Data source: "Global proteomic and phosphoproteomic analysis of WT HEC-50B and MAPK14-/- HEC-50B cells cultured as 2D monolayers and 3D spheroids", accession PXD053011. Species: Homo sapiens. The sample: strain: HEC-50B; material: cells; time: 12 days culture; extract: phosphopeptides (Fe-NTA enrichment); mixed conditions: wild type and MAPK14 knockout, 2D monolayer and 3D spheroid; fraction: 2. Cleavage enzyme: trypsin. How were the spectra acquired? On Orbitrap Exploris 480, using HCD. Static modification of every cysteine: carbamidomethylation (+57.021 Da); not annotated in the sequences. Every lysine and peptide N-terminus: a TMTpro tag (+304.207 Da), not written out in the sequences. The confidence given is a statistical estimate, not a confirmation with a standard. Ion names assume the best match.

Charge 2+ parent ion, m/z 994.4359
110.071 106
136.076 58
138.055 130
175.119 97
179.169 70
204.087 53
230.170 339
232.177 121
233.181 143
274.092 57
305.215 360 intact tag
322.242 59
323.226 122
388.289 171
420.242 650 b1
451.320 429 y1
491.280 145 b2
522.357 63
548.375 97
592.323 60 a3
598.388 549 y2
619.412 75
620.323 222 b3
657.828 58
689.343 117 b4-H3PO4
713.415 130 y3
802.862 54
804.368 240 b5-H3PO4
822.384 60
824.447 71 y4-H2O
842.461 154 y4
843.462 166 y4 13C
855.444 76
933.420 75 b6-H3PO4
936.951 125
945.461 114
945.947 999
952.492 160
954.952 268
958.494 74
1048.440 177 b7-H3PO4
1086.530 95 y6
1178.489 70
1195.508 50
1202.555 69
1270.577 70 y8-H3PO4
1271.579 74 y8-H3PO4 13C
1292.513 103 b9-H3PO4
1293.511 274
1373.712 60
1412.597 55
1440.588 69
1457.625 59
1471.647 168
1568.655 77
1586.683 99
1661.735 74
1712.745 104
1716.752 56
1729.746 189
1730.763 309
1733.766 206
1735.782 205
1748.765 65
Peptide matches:
1) DAES[Phospho]DEDEDFK - 99%
Mods: phosphorylation on S4 | Calculated monoisotopic mass: 1986.8593 Da | Precursor mass error: -1.0 ppm | Explained intensity: 39% | Bonds covered: 8 of 10 | Taxon: Homo sapiens | Precursor neutral mass: 1986.857 Da | Peptide ends: one end was not made by the enzyme | Residues the ladder does not order: S4-D5, E6-D7